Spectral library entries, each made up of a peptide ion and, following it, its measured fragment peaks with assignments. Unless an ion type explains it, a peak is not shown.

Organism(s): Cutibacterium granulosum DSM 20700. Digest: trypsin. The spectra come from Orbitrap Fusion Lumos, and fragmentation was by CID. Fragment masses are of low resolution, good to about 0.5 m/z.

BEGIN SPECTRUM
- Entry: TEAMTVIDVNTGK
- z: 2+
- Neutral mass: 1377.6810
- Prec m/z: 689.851
m/z, Intensität, Zuordnung
203.12, 349, a2
231.08, 1202, b2
302.13, 2332, b3
305.20, 417, y3
402.22, 351, y4-NH3
405.15, 324, a4
419.27, 1842, y4
420.23, 457, y4 M+1
433.21, 1114, b4
516.29, 1254, b5-H2O
518.30, 1102, y5
519.27, 397, y5 M+1
534.31, 911, b5
615.39, 3918, b6-H2O or y6-H2O
633.35, 7500, y6
634.33, 2046, y6 M+1
681.15, 4036, prec-H2O++
728.45, 1523, b7-H2O or y7-H2O
746.44, 10000, y7
747.47, 2947, y7 M+1
845.50, 3420, y8
846.60, 1016, y8 M+1
861.48, 947, b8
862.41, 527, b8 M+1
946.56, 3594, y9
947.61, 1473, y9 M+1
960.50, 1027, b9
1077.62, 862, y10
1078.42, 412, y10 M+1
1148.66, 2175, y11
END SPECTRUM
P(correct): 99%

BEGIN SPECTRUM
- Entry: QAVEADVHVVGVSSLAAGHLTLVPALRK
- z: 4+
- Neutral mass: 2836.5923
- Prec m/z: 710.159
m/z, Intensität, Zuordnung
584.41, 10000, y5
585.55, 2676, y5 M+1
596.28, 9321, b6-H2O
597.36, 2878, b6-H2O M+1
614.24, 1425, b6
638.79, 3430, y12++
683.35, 1158, y6
695.32, 1147, b7-H2O
730.55, 1940, y14++
742.40, 6299, y22+++
774.24, 3225, y15++
817.50, 2191, y16++ or b17++
847.41, 3635, y25+++
945.31, 5112, y19++
END SPECTRUM
P(correct): 99%